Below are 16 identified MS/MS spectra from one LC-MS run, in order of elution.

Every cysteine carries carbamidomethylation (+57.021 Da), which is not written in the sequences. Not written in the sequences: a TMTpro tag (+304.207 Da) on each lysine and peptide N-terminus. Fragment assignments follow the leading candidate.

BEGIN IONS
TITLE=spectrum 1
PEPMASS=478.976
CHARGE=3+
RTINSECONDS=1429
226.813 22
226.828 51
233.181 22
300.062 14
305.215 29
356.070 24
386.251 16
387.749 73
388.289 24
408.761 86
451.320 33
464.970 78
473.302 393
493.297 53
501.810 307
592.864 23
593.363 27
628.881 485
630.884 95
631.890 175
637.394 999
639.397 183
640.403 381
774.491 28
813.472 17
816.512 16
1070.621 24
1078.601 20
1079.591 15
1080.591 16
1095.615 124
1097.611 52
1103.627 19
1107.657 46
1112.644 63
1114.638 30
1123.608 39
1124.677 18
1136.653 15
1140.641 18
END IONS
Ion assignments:
305.215 → intact tag
408.761 → b4^2
451.320 → y1
473.302 → precursor-17^3
816.512 → b4
Candidates, best first:
1) RAQRPAK 0.90
Monoisotopic mass: 1433.9076 Da
Residues the ladder does not order: R1-R4, P5-A6

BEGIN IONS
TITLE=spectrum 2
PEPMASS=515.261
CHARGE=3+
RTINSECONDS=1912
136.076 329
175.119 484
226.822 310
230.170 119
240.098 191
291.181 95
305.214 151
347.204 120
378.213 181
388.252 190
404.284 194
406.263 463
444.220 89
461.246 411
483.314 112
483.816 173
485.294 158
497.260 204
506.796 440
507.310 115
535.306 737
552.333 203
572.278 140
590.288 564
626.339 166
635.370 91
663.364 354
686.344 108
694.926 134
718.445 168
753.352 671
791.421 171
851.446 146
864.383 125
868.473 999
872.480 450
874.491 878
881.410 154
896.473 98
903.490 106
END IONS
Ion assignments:
136.076 → imm Y
175.119 → y1
305.214 → intact tag
347.204 → y3
406.263 → b1
444.220 → y4-17
461.246 → y4
507.310 → a2
535.306 → b2
572.278 → y5-18
590.288 → y5
635.370 → a3
663.364 → b3
753.352 → y6
791.421 → b4
864.383 → y7-17
881.410 → y7
Candidates, best first:
1) TEQQYENATR 0.99
Monoisotopic mass: 1542.7599 Da
Residues the ladder does not order: A8-T9

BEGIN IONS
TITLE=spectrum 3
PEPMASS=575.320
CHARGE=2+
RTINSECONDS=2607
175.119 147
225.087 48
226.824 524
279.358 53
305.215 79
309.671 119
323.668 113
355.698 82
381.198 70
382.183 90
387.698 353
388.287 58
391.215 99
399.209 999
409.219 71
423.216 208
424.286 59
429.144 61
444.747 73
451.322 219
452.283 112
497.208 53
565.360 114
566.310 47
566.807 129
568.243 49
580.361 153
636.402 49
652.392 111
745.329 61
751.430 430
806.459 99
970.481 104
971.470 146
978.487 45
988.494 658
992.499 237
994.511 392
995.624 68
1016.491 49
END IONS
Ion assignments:
175.119 → y1
305.215 → intact tag
381.198 → y3-18
382.183 → y3-17
399.209 → y3
424.286 → a1
444.747 → b5^2
452.283 → b1
497.208 → y4-17
565.360 → b2
566.310 → precursor-18^2
566.807 → precursor-17^2
568.243 → y5-17
636.402 → b3
751.430 → b4
Candidates, best first:
1) FLADHSR 0.98
Monoisotopic mass: 1148.6263 Da
Residues the ladder does not order: none

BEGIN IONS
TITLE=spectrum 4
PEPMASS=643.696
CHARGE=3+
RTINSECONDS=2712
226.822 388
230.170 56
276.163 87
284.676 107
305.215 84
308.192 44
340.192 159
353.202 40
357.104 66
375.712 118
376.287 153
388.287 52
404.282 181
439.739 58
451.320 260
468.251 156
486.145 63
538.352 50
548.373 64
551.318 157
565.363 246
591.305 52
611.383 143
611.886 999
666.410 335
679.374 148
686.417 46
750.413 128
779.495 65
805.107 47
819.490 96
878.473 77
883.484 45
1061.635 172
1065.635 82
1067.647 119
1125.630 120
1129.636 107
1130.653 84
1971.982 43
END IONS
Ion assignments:
305.215 → intact tag
376.287 → a1
404.282 → b1
451.320 → y1
551.318 → b2
565.363 → y2
666.410 → y3
679.374 → b3
686.417 → b4-64
750.413 → b4
779.495 → y4
878.473 → b5
Candidates, best first:
1) VM[Oxidation]QAQGSQLTNK 0.99
Monoisotopic mass: 1928.0646 Da
Residues the ladder does not order: G6-Q8

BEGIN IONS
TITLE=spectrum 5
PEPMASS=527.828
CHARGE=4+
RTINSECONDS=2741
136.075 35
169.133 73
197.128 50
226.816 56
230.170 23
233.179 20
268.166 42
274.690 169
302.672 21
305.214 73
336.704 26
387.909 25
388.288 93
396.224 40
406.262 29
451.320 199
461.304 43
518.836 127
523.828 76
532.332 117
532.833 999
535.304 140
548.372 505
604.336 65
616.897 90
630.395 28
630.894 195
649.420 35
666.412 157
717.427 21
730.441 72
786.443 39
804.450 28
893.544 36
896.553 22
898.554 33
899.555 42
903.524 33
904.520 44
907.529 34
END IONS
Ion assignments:
169.133 → int(PV-28)
197.128 → int(PV)
268.166 → int(PVA)
274.690 → y2^2
305.214 → intact tag
396.224 → int(PVAQ)
406.262 → b1
451.320 → y1
523.828 → b4-18^2
532.833 → b4^2
535.304 → b2
548.372 → y2
630.894 → b6^2
649.420 → y3
666.412 → b7^2
730.441 → b8^2
Candidates, best first:
1) TEPKPVAQTPK 0.99
Monoisotopic mass: 2107.2823 Da
Residues the ladder does not order: P3-K4, P5-V6

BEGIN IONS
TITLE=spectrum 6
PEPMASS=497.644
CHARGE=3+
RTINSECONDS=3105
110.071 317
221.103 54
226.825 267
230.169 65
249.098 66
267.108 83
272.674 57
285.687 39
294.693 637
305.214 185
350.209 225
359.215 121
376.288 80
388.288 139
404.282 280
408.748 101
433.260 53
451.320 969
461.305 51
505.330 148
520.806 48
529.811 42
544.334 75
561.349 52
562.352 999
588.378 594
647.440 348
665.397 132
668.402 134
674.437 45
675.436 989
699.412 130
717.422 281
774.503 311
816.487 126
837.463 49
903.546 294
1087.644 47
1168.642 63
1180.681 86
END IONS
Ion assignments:
110.071 → imm H
249.098 → int(EH-18)
267.108 → int(EH)
294.693 → y2^2
305.214 → intact tag
350.209 → y3-18^2
359.215 → y3^2
376.288 → a1
404.282 → b1
408.748 → y4^2
451.320 → y1
505.330 → b2
520.806 → b7^2
562.352 → b3
588.378 → y2
647.440 → a4
675.436 → b4
699.412 → y3-18
717.422 → y3
774.503 → b5
816.487 → y4
903.546 → b6
1087.644 → y7
Candidates, best first:
1) VTGIVEHK 0.99
Monoisotopic mass: 1489.9114 Da
Residues the ladder does not order: none

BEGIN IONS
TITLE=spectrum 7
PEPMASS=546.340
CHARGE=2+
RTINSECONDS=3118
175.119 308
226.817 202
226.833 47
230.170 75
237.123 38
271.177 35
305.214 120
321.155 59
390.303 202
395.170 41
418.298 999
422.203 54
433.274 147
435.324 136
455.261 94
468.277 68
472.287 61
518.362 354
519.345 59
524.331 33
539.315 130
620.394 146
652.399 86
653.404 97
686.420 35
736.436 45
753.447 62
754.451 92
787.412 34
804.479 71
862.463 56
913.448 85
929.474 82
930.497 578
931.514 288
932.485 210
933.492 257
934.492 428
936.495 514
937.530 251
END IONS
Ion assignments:
175.119 → y1
271.177 → y2-17
305.214 → intact tag
455.261 → y4-17
472.287 → y4
519.345 → b2
620.394 → b3
686.420 → y6
804.479 → b5
Candidates, best first:
1) TLTPSLR 0.90
Monoisotopic mass: 1090.6671 Da
Residues the ladder does not order: P4-S5

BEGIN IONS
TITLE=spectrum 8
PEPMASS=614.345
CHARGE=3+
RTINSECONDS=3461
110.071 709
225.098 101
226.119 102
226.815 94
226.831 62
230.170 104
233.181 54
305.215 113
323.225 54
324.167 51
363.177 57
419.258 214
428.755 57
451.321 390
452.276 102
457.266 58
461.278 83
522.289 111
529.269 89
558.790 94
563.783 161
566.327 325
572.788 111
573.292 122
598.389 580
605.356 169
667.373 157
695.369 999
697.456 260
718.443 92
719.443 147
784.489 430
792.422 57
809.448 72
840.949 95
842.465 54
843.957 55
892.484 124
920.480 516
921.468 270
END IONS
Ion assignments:
110.071 → imm H
225.098 → int(HS)
226.119 → int(PQ)
305.215 → intact tag
324.167 → int(HSV)
363.177 → int(PQH)
419.258 → b1
451.321 → y1
452.276 → y5-18^2
461.278 → y5^2
529.269 → b6^2
563.783 → b7-18^2
566.327 → b2
572.788 → b7^2
573.292 → b7^2 iso1
598.389 → y2
667.373 → a3
695.369 → b3
697.456 → y3
784.489 → y4
792.422 → b4
892.484 → a5
920.480 → b5
Candidates, best first:
1) NFEPQHSVFK 0.99
Monoisotopic mass: 1840.0129 Da
Residues the ladder does not order: none

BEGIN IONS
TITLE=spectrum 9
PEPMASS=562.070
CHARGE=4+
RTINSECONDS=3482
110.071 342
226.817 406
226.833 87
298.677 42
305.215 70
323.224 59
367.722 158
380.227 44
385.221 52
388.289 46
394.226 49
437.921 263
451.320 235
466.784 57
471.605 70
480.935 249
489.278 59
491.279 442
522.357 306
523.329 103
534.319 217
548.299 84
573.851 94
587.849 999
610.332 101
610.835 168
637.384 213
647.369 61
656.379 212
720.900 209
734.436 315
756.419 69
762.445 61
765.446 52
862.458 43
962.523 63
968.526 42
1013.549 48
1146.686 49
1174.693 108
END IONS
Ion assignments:
110.071 → imm H
305.215 → intact tag
367.722 → y4^2
437.921 → b8^3
451.320 → y1
466.784 → b5^2
480.935 → b9^3
522.357 → y2
523.329 → b6^2
587.849 → b7^2
637.384 → y3
647.369 → b8-18^2
656.379 → b8^2
720.900 → b9^2
734.436 → y4
756.419 → b10^2
862.458 → b12^2
1174.693 → b7
Candidates, best first:
1) RTAWLLEHEAPDAK 0.99
Monoisotopic mass: 2244.2512 Da
Residues the ladder does not order: R1-L5

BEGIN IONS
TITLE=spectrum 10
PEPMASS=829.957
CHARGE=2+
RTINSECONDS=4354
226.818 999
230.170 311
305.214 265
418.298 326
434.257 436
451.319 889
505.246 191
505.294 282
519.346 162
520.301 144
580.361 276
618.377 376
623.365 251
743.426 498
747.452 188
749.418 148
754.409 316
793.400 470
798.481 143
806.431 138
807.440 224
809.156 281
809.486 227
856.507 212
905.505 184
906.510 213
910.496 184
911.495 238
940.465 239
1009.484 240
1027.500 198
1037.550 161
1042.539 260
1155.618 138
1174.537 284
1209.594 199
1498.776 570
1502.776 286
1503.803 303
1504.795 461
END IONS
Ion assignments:
305.214 → intact tag
434.257 → b1
451.319 → y1
505.294 → b2
618.377 → b3
623.365 → y3
749.418 → b4
754.409 → y4
806.431 → b5
905.505 → b6
906.510 → b6 iso1
910.496 → y6
Candidates, best first:
1) EALMGVMGDK 0.99
Monoisotopic mass: 1657.9028 Da
Residues the ladder does not order: G8-D9

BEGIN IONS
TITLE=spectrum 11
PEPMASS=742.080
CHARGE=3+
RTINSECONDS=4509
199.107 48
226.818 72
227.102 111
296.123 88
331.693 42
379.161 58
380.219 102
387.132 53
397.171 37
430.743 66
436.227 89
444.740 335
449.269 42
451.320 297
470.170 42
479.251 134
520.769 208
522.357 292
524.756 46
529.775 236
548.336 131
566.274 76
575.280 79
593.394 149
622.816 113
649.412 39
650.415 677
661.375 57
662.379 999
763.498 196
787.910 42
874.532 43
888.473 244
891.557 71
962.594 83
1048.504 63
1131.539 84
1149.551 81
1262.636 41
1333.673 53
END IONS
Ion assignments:
199.107 → int(PE-28)
227.102 → int(PE)
387.132 → int(PEC)
449.269 → b2
451.320 → y1
522.357 → y2
548.336 → b3
593.394 → y3
650.415 → y4
662.379 → b4
763.498 → y5
874.532 → y6-17
888.473 → b6
891.557 → y6
962.594 → y7
1048.504 → b7
1131.539 → b8-18
1149.551 → b8
1262.636 → b9
1333.673 → b10
Candidates, best first:
1) GSVNPECTLAQLGAAK 0.99
Monoisotopic mass: 2223.2178 Da
Residues the ladder does not order: G1-S2, P5-E6

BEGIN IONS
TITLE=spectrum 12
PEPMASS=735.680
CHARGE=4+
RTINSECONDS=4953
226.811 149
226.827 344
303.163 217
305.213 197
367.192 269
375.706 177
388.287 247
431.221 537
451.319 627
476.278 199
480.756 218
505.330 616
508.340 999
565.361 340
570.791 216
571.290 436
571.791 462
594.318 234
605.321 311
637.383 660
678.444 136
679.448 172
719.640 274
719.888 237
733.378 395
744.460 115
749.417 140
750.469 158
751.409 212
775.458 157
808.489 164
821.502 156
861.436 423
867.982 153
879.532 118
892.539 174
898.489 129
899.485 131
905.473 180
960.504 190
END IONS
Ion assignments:
305.213 → intact tag
451.319 → y1
476.278 → b2
508.340 → y2
605.321 → b3
637.383 → y3
733.378 → b4
750.469 → y4
775.458 → int(NLDK)
821.502 → y5
861.436 → b5
867.982 → b10^2
892.539 → y6
960.504 → b6
Candidates, best first:
1) GNEQQVNLDKLTVAALEGK 0.99
Monoisotopic mass: 2938.6909 Da
Residues the ladder does not order: G1-N2, N7-K10, L11-V13

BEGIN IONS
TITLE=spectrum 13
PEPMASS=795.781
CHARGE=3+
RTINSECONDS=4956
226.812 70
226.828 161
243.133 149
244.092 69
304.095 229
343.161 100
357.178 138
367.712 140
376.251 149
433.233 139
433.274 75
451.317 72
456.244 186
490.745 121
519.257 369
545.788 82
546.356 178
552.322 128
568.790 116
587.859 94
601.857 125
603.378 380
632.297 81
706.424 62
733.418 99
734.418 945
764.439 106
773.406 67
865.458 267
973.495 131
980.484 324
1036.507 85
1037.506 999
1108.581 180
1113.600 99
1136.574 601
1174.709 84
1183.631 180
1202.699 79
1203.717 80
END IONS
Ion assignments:
552.322 → b7^2
601.857 → b8^2
632.297 → y6
764.439 → b11^2
973.495 → y9
1174.709 → a8
1183.631 → y11
1202.699 → b8
Candidates, best first:
1) RIEELTGVPIDIISTGPDR 0.90
Monoisotopic mass: 2384.3236 Da
Residues the ladder does not order: R1-G7, P9-I10, S14-R19

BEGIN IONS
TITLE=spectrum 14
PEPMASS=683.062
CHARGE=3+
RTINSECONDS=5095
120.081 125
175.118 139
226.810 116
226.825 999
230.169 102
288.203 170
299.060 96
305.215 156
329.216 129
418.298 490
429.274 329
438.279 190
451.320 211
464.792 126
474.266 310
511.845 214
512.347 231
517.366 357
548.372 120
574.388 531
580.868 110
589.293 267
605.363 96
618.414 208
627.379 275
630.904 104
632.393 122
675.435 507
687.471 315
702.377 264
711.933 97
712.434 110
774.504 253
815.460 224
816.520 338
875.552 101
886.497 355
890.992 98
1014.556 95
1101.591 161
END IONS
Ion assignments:
175.118 → y1
305.215 → intact tag
418.298 → b1
474.266 → y4
517.366 → b2
589.293 → y5
618.414 → b3
675.435 → b4
702.377 → y6
774.504 → b5
815.460 → y7
875.552 → b6
886.497 → y8
1014.556 → y9
1101.591 → y10
Candidates, best first:
1) IVTGVTASQALLDEAVR 0.99
Monoisotopic mass: 2046.1646 Da
Residues the ladder does not order: E14-V16

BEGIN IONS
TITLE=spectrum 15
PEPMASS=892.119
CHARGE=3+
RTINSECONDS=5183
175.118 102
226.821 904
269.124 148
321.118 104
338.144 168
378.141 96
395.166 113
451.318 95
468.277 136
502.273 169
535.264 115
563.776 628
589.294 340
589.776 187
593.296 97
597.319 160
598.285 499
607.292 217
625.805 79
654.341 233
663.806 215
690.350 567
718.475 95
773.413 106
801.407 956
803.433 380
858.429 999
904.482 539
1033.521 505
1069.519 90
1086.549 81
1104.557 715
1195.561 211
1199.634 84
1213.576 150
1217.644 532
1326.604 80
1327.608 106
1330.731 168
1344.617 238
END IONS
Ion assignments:
175.118 → y1
269.124 → int(GPN)
468.277 → b1
502.273 → y4
597.319 → b2
654.341 → b3
690.350 → y6
773.413 → a4
801.407 → b4
803.433 → y7
858.429 → b5
904.482 → y8
1033.521 → y9
1069.519 → b7
1086.549 → y10-18
1104.557 → y10
1195.561 → b9-18
1199.634 → y11-18
1213.576 → b9
1217.644 → y11
1326.604 → b10-18
1327.608 → b10-18 iso1
1330.731 → y12
1344.617 → b10
Candidates, best first:
1) YEGFGPNGSMIIAETLTSNVNR 0.99
Monoisotopic mass: 2673.3393 Da
Residues the ladder does not order: P6-N7, G8-S9, T17-S18, N19-N21

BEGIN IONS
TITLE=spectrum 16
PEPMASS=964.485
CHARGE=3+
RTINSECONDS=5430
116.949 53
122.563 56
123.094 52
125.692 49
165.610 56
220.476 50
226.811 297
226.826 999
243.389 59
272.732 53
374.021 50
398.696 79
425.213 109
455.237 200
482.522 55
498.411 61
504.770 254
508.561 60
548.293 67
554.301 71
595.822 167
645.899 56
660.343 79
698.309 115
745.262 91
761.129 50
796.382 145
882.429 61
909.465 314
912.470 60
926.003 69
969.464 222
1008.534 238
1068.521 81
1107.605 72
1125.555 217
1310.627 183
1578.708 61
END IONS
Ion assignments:
425.213 → y3
698.309 → y6
796.382 → b5
882.429 → y8
909.465 → b6
969.464 → y9
1008.534 → b7
1068.521 → y10
1107.605 → b8
1125.555 → y11
1310.627 → y13
Candidates, best first:
1) EM[Oxidation]GTGLVVTELMGQGVSAITGDYSR 0.90
Monoisotopic mass: 2890.4377 Da
Residues the ladder does not order: E1-G5, T9-M12, G13-Q14, A18-I19, T20-D22, Y23-R25

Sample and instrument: Protease used: trypsin. The instrument in this experiment was Orbitrap Fusion Lumos.